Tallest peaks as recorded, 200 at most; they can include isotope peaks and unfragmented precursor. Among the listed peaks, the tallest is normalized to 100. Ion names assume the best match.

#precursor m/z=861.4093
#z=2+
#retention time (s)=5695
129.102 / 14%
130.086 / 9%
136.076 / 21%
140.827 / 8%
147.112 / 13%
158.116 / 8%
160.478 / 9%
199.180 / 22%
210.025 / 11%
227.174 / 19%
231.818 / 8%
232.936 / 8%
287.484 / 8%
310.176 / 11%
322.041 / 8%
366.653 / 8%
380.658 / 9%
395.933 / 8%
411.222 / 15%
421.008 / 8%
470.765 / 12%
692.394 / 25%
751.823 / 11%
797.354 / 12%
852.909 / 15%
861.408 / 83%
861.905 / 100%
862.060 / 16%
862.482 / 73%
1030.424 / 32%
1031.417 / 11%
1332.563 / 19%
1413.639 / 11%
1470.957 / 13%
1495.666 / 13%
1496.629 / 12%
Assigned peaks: 129.102 = y1-H2O; 130.086 = y1-NH3; 136.076 = imm Y; 147.112 = y1; 199.180 = a2; 227.174 = b2; 310.176 = y2; 411.222 = y3; 692.394 = y6; 861.408 = prec(2+); 861.905 = prec(2+) isotope; 1030.424 = b9
Sequence: ILYGSAQC[Carbamidomethyl]DPALTYK with a sodium ion in place of a proton (+21.982 Da); the site is not settled (confidence 40%)
Measured neutral mass: 1720.804 Da

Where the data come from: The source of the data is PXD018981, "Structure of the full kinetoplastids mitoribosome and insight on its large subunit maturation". Species listed for the study: Leishmania tarentolae and Trypanosoma cruzi cruzi. enzyme=trypsin. Instrument = Q Exactive.